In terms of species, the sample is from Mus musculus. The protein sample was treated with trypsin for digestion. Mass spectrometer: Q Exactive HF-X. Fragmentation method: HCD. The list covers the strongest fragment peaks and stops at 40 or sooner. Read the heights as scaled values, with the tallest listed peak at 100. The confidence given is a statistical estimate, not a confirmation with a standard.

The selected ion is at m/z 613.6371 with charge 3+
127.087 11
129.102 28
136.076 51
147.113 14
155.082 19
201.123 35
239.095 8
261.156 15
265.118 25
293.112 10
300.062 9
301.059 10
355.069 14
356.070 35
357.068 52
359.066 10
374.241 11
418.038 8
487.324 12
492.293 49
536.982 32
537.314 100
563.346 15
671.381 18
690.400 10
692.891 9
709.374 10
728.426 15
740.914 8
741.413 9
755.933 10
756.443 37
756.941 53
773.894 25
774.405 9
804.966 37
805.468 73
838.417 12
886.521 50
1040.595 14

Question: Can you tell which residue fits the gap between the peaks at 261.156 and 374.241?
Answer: The spacing of 113.085 matches leucine or isoleucine (L/I), whose residue mass is 113.084.

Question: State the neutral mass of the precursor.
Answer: Computed: 1837.889 Da. Method: (m/z − 1.00728) × 3.

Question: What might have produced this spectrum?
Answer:
1. YEEMREEASNILLNK (99%)

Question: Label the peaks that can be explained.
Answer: y1-18 129.102; imm(Y) 136.076; y1 147.113; y2 261.156; a2 265.118; b2 293.112; y3 374.241; y4 487.324; y12^2+ 709.374; y13^2+ 773.894; y14^2+ 838.417

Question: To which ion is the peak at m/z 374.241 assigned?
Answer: The peak at m/z 374.241 comes from y3, that is, the last 3 residues (LNK), charge 1+.

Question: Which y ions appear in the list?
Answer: y1, y2, y3, y4, y12, y13 and y14.